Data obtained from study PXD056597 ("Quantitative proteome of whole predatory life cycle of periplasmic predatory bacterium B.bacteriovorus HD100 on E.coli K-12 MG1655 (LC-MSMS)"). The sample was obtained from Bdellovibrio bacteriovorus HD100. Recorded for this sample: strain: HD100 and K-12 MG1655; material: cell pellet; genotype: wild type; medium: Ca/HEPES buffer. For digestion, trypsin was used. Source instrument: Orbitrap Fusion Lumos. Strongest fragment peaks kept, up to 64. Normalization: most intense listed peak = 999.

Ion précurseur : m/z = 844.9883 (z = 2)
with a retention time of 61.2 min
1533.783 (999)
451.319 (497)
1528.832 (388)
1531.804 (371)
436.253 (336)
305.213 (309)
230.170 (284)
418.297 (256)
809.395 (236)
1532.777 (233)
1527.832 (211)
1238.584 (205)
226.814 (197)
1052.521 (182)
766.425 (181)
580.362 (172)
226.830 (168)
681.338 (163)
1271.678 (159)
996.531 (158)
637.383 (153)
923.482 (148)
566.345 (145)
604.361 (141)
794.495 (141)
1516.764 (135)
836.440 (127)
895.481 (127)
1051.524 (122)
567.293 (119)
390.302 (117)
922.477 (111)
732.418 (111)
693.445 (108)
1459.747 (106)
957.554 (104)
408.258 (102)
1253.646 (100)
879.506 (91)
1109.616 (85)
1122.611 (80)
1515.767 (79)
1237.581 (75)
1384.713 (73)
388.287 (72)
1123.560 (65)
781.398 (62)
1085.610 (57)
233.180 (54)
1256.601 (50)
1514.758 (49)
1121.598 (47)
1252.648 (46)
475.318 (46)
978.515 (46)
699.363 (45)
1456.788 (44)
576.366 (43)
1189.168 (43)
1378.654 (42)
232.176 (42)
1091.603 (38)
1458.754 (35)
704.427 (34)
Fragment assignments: 451.319 -> y1+ +K[+304.2071] | 580.362 -> y2+ +E | 693.445 -> y3+ +I | 794.495 -> y4+ +T | 957.554 -> y5+ +Y | 1085.610 -> y6+ +Q | 1271.678 -> y8+ +GE | 418.297 -> b1+ +[+304.2071]-I | 475.318 -> b2+ +G | 604.361 -> b3+ +E | 732.418 -> b4+ +Q | 895.481 -> b5+ +Y | 996.531 -> b6+ +T | 1109.616 -> b7+ +I | 978.515 -> b6-H2O+ | 1091.603 -> b7-H2O+ | 390.302 -> a1+ | 576.366 -> a3+ | 704.427 -> a4+ | 305.213 -> intact tag
Peptide call: [+304.2071]-IGEQYTIEK[+304.2071]
Match confidence: 0.99
Competing matches: none close
Mods: a TMTpro tag on the N-terminus and a TMTpro tag on K9; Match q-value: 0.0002; Precursor neutral mass: 1687.962 Da
Probable co-eluting peptide: [+304.2071]-MMNQIEADK[+304.2071], 2+, precursor 844.45. Ions: 566.345 -> y2+ | 567.293 -> b2+ | 637.383 -> y3+ | 681.338 -> b3+ | 766.425 -> y4+ | 809.395 -> b4+ | 879.506 -> y5+ | 922.477 -> b5+ | 1051.524 -> b6+ | 1237.581 -> b8+ | 1252.648 -> y8+